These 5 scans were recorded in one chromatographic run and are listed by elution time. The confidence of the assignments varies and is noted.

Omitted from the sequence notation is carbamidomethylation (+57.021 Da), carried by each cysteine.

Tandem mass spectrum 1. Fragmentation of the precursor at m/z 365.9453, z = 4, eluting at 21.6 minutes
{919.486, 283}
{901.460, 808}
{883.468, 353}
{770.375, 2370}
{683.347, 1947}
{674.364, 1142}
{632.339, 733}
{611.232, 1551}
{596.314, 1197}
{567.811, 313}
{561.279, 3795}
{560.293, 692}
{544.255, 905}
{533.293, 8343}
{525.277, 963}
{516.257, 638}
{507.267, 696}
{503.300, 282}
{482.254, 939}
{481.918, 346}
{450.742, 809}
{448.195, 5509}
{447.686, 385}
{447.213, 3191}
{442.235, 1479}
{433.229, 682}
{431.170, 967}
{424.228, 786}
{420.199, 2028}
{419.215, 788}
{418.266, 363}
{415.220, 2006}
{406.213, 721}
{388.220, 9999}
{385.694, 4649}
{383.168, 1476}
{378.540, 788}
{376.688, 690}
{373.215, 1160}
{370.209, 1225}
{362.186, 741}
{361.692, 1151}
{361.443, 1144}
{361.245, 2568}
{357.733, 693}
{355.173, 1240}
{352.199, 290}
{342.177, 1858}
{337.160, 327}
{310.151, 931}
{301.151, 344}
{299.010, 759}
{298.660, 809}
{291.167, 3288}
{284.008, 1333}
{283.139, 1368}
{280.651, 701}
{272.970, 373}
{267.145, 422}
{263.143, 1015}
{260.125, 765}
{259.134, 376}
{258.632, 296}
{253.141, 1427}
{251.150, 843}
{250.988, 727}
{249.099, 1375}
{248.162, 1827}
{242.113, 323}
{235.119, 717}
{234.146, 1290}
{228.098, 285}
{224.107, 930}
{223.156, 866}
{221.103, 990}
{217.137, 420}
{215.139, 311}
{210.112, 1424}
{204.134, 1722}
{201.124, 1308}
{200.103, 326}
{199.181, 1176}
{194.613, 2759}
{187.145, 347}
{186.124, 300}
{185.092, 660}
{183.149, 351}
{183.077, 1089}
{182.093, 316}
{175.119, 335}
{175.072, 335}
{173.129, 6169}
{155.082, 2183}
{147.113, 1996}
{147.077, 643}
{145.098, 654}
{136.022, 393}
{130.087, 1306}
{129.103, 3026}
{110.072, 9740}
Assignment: QAQHILSSAHPSGK, almost certain, 99%
Formula: C62H101N21O20
Calculated monoisotopic mass: 1459.7532 Da
Share of listed intensity explained: 64%
Bond coverage: 11 of 13
Measured neutral mass: 1459.752 Da
Annotated peaks: y1 +K at 147.113, y2 +G at 204.134, y3 +S at 291.167, y4 +P at 388.220, y4++ at 194.613, y5 +H at 525.277, y5++ at 263.143, y6 +A at 596.314, y6++ at 298.660, y7 +S at 683.347, y7++ at 342.177, y8 +S at 770.375, y8++ at 385.694, y9 +L at 883.468, y9++ at 442.235, y11+++ +HI at 378.540, b2 +QA at 200.103, b8++ at 433.229, y1-H2O at 129.103, y1-NH3 at 130.087, y2-H2O at 186.124, y4-H2O at 370.209, y5-H2O at 507.267, y8-H2O++ at 376.688, b2-H2O at 182.093, b2-NH3 at 183.077, b3-H2O at 310.151, b4-H2O at 447.213, b4-NH3 at 448.195, b4-H2O++ at 224.107, b5-H2O at 560.293, b5-NH3 at 561.279, b5-H2O++ at 280.651, b6-NH3 at 674.364, b8-H2O++ at 424.228, prec-H2O++++ at 361.443, prec-NH3++++ at 361.692, int(SS-CO) at 147.077, int(LS-CO) at 173.129, int(SS) at 175.072, int(PS) at 185.092, int(LS) at 201.124, int(HI-CO) at 223.156, int(HP) at 235.119, int(PSG) at 242.113, int(HI) at 251.150, int(AQH) at 337.160, int(SSAH) at 383.168, imm. H at 110.072

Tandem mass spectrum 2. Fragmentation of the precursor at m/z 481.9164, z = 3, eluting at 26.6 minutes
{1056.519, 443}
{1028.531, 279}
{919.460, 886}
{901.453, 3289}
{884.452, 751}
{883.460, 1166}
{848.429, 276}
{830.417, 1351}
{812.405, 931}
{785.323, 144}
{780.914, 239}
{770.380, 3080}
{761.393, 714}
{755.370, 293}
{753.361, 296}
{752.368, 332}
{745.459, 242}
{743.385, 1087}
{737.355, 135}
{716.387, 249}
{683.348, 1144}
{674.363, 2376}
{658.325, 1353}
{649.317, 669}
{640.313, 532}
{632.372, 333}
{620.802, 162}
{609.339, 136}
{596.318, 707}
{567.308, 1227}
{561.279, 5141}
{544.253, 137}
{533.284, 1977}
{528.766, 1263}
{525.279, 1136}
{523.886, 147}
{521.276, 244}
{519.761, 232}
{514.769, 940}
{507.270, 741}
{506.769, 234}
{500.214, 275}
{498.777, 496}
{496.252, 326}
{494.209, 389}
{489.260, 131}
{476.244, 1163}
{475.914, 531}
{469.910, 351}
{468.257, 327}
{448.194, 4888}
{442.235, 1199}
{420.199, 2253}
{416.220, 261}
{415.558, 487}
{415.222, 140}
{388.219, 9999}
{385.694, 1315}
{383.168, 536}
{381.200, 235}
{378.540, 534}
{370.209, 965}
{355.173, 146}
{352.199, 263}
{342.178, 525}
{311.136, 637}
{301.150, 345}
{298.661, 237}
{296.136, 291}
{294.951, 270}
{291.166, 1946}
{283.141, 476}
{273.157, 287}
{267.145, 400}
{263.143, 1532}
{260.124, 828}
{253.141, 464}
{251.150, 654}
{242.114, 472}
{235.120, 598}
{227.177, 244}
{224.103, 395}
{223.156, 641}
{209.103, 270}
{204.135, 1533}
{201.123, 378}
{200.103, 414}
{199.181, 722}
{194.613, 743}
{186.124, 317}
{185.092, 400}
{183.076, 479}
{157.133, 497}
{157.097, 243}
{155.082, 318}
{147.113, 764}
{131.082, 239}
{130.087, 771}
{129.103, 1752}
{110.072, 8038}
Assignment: (-17.03)-QAQHILSSAHPSGK, almost certain, 99%
Formula: C62H98N20O20
Calculated monoisotopic mass: 1442.7266 Da
Share of listed intensity explained: 86%
Bond coverage: 12 of 13
Measured neutral mass: 1442.727 Da
Annotated peaks: y1 +K at 147.113, y2 +G at 204.135, y3 +S at 291.166, y4 +P at 388.219, y4++ at 194.613, y5 +H at 525.279, y5++ at 263.143, y6 +A at 596.318, y6++ at 298.661, y7 +S at 683.348, y7++ at 342.178, y8 +S at 770.380, y8++ at 385.694, y9 +L at 883.460, y9++ at 442.235, y10++ +I at 498.777, y11++ +H at 567.308, y11+++ at 378.540, b2 +(-17.03)-QA at 183.076, b3 +Q at 311.136, b4 +H at 448.194, b5 +I at 561.279, b6 +L at 674.363, b7 +S at 761.393, b7++ at 381.200, b8 +S at 848.429, b9 +A at 919.460, b10 +H at 1056.519, b10++ at 528.766, b12++ +PS at 620.802, b13++ +G at 649.317, y1-H2O at 129.103, y1-NH3 at 130.087, y2-H2O at 186.124, y3-H2O at 273.157, y4-H2O at 370.209, y5-H2O at 507.270, y8-H2O at 752.368, b5-NH3 at 544.253, b7-H2O at 743.385, b8-H2O at 830.417, b9-H2O at 901.453, b10-H2O++ at 519.761, b13-H2O++ at 640.313, a2 at 155.082, a3 at 283.141, a4 at 420.199, a5 at 533.284, a10 at 1028.531, prec-H2O+++ at 475.914, prec-NH3+++ at 476.244, int(PS-CO) at 157.097, int(PS) at 185.092, int(IL-CO) at 199.181, int(AQ) at 200.103, int(LS) at 201.123, int(AH) at 209.103, int(HI-CO) at 223.156, int(PSG-H2O) at 224.103, int(IL) at 227.177, int(HP) at 235.120, int(PSG) at 242.114, int(HI) at 251.150, int(SAH) at 296.136, int(SSAH) at 383.168, imm. H at 110.072

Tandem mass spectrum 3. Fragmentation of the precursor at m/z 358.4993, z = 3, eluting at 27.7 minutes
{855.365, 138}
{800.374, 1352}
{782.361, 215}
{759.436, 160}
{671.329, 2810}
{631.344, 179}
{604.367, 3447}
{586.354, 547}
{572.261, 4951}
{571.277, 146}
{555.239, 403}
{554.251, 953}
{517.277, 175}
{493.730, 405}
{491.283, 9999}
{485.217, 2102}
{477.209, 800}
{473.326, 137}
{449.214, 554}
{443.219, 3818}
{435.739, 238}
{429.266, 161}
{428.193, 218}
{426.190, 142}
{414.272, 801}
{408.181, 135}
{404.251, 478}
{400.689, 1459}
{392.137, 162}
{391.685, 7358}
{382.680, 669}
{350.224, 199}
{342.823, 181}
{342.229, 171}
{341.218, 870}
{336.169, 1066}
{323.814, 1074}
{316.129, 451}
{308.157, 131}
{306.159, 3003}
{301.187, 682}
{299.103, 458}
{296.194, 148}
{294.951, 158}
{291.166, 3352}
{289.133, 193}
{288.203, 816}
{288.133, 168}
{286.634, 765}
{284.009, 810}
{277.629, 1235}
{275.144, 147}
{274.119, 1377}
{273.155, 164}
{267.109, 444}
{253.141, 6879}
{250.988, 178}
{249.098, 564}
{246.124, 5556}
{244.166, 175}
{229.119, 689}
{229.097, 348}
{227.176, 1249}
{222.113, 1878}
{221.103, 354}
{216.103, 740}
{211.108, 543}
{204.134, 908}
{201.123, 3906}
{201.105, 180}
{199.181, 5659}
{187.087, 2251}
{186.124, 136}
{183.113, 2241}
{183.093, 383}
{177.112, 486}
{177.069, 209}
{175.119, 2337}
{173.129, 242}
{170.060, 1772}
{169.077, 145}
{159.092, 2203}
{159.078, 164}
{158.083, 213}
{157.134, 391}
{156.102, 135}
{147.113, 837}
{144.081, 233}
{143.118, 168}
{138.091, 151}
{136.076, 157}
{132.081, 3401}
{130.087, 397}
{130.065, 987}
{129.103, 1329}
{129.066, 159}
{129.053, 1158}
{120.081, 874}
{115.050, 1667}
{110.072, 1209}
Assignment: SWEVQ(+0.98)HMR, almost certain, 99%
Formula: C46H68N14O14S
Calculated monoisotopic mass: 1072.4760 Da
Share of listed intensity explained: 38%
Bond coverage: 7 of 7
Measured neutral mass: 1072.476 Da
Annotated peaks: y1 +R at 175.119, y2 +M at 306.159, y3 +H at 443.219, y3++ at 222.113, y4 +Q(+0.98) at 572.261, y4++ at 286.634, y5 +V at 671.329, y5++ at 336.169, y6 +E at 800.374, y6++ at 400.689, y7++ +W at 493.730, b2 +SW at 274.119, y2-NH3 at 289.133, y3-NH3 at 426.190, y4-H2O at 554.251, y4-NH3 at 555.239, y6-H2O at 782.361, y6-H2O++ at 391.685, y7-NH3++ at 485.217, a2 at 246.124, imm. H at 110.072, imm. W at 159.092

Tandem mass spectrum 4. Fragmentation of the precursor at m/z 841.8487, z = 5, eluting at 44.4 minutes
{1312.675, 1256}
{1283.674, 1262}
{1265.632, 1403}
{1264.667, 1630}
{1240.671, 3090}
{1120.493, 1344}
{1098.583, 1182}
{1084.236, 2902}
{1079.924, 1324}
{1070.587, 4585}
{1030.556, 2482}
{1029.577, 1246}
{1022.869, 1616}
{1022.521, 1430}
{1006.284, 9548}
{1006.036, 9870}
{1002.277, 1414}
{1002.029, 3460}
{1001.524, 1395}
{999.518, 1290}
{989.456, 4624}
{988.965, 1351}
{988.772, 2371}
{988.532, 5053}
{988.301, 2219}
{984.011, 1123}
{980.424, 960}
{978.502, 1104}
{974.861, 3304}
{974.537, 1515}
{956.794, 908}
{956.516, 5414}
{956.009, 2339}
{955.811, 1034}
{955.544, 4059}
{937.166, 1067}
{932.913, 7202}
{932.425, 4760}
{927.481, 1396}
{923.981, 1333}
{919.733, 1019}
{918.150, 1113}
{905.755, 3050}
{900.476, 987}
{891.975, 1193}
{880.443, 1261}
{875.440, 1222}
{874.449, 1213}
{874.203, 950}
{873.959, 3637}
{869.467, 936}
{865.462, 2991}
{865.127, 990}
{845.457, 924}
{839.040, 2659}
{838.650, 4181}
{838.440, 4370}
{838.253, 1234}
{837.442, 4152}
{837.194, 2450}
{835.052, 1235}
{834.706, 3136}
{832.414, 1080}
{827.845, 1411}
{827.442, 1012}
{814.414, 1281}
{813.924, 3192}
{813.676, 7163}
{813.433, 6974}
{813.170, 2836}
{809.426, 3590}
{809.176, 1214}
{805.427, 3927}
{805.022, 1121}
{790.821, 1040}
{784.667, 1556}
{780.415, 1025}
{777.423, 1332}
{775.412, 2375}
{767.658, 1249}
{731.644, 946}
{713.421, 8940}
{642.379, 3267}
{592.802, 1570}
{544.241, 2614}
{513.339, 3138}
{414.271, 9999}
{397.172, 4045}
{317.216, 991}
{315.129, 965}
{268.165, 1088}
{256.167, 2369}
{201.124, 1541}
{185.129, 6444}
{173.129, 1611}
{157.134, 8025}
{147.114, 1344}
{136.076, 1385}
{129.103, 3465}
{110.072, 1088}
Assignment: ALAENSGVKANEVISKLYAVHQEGN(+0.98)KNVGLDIEAEVPAVK, less likely, 35% or ALAENSGVKANEVISKLYAVHQ(+0.98)EGNKNVGLDIEAEVPAVK, less likely, 25% or ALAENSGVKANEVISKLYAVHQEGNKN(+0.98)VGLDIEAEVPAVK, less likely, 20% or ALAENSGVKANEVISKLYAVHQEGNKNVGLDIEAEVPAVK at M+1, less likely, 5%
Measured neutral mass: 4204.207 Da
Annotated peaks (best match): y1 +K at 147.114, y3 +AV at 317.216, y4 +P at 414.271, y5 +V at 513.339, y6 +E at 642.379, y7 +A at 713.421, y9 +IE at 955.544, y10 +D at 1070.587, y12 +GL at 1240.671, y19++ at 1006.036, y24+++ at 865.462, y26+++ +SK at 937.166, y27+++ +I at 974.861, y37^5 at 790.821, y38^5 +A at 805.022, b2 +AL at 185.129, b3 +A at 256.167, b12++ at 592.802, b13 +V at 1283.674, b20++ at 1029.577, b25++ at 1312.675, b25+++ at 875.440, b26+++ +K at 918.150, b31+++ at 1084.236, b36+++ at 1264.667, y1-H2O at 129.103, b13-H2O at 1265.632, a2 at 157.134, prec-H2O^5 at 838.253, prec-NH3^5 at 838.440, int(VPA) at 268.165, int(AEN) at 315.129, imm. H at 110.072, imm. Y at 136.076

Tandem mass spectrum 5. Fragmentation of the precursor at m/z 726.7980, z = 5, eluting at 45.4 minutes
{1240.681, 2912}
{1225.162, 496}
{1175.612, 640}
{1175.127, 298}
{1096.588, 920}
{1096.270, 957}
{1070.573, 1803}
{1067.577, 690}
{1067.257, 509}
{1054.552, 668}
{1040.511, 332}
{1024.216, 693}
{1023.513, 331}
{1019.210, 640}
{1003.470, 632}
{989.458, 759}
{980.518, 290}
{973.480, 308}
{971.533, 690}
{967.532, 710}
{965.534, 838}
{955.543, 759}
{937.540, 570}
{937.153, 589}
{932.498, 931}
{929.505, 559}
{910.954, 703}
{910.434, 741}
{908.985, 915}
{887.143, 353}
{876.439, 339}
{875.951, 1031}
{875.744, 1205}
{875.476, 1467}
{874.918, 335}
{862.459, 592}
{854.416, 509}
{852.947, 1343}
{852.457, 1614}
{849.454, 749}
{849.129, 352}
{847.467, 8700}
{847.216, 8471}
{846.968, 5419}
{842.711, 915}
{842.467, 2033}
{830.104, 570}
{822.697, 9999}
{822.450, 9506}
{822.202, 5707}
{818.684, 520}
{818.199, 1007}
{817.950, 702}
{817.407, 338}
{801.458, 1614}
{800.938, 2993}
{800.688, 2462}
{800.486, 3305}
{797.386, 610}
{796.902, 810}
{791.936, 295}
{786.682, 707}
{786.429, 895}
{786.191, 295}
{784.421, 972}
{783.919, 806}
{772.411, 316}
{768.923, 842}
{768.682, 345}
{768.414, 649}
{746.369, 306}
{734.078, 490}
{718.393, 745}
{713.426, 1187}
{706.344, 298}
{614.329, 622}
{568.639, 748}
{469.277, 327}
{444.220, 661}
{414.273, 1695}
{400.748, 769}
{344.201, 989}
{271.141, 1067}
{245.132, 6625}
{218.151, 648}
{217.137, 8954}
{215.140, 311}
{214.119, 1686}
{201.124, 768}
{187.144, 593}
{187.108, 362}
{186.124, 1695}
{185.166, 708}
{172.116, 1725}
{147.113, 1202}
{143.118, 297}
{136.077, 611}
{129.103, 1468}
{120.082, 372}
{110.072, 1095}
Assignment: MLVSGAGDIKLTKDGNVLLHEMQIQHPTASLIAK at M+1, highly likely, 90%
Formula: C159H270N44O48S2
Calculated monoisotopic mass: 3627.9481 Da
Share of listed intensity explained: 28%
Bond coverage: 15 of 33
Measured neutral mass: 3628.954 Da (M+1 peak)
Annotated peaks: y1 +K at 147.113, y2 +A at 218.151, y8 at 800.486, y8++ at 400.748, y9 +H at 937.540, y9++ at 469.277, y14++ at 783.919, y15++ +H at 852.457, y15+++ at 568.639, y16++ +L at 908.985, y17++ +L at 965.534, y20+++ +GNV at 734.078, y21+++ +D at 772.411, y28+++ at 1024.216, b2 +ML at 245.132, b3 +V at 344.201, b16++ at 800.938, b21++ at 1096.588, y1-H2O at 129.103, y2-NH3 at 201.124, b11-H2O at 1067.577, a2 at 217.137, int(GNV) at 271.141, imm. H at 110.072, y14++ 13C at 784.421

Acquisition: The sample was obtained from Homo sapiens. Proteolysis: trypsin. MS2 fragmentation method: HCD.